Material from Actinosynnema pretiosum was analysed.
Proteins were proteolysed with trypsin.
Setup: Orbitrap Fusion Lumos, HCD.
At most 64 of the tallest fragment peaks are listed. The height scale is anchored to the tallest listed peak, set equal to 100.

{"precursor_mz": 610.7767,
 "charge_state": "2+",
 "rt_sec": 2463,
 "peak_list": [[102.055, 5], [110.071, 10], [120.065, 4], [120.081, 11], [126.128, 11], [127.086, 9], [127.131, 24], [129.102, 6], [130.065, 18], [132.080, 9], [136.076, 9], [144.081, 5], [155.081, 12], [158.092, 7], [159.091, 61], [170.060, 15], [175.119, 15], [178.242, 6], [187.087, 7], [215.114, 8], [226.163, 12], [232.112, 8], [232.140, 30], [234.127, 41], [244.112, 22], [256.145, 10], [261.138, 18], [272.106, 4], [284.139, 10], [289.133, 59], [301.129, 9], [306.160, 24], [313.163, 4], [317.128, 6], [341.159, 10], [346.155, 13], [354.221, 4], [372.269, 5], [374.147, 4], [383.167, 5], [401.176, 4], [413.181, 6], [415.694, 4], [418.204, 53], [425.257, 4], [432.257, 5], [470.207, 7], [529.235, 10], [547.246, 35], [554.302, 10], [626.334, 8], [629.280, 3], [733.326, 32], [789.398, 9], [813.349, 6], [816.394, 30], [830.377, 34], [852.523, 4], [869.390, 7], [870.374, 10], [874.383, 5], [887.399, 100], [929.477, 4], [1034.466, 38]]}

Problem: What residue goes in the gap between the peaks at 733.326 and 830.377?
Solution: With a residue mass of 97.053, proline (P) matches the gap of 97.051.

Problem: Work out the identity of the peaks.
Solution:
- 175.119: y1+ +R
- 232.140: y2+ +G
- 418.204: y4+ +GE
- 547.246: y5+ +E
- 733.326: y6+ +W
- 830.377: y7+ +P
- 415.694: y7++
- 887.399: y8+ +G
- 1034.466: y9+ +F
- 158.092: y1-NH3+
- 215.114: y2-NH3+
- 401.176: y4-NH3+
- 529.235: y5-H2O+
- 813.349: y7-NH3+
- 869.390: y8-H2O+
- 870.374: y8-NH3+
- 306.160: a2+
- 127.086: internal GP-CO
- 155.081: internal GP
- 256.145: internal PW-CO
- 284.139: internal PW
- 341.159: internal GPW
- 413.181: internal PWE
- 102.055: immonium E
- 120.081: immonium F
- 159.091: immonium W

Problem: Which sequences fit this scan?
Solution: WFGPWEGEGR, almost certain

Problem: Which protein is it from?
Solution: SRPBCC family protein (KCV87_07260, A0AA45R5E3), residues 44 to 53.